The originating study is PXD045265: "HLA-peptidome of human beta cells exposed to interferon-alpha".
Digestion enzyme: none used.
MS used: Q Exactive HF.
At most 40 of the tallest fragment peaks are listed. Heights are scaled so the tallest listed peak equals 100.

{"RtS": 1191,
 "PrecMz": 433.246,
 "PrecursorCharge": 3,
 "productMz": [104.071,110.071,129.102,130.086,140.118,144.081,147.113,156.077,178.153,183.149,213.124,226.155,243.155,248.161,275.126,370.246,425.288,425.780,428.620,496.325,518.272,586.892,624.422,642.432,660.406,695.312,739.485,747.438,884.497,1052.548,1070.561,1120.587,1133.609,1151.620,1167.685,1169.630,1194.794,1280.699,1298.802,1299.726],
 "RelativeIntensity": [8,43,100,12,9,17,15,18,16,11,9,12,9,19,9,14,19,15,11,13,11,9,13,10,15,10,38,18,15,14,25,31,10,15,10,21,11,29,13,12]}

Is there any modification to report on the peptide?
No, none.

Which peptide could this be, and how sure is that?
  KVADHSGQVKTK - very high, 99%

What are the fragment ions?
H immonium at 110.07, y1-H2O at 129.10, y1-NH3 at 130.09, y1 at 147.11, y2 at 248.16, y6 at 660.41, y7 at 747.44, y8 at 884.50, y10-H2O at 1052.55, y10 at 1070.56, b11-H2O at 1133.61, b11 at 1151.62, y11 at 1169.63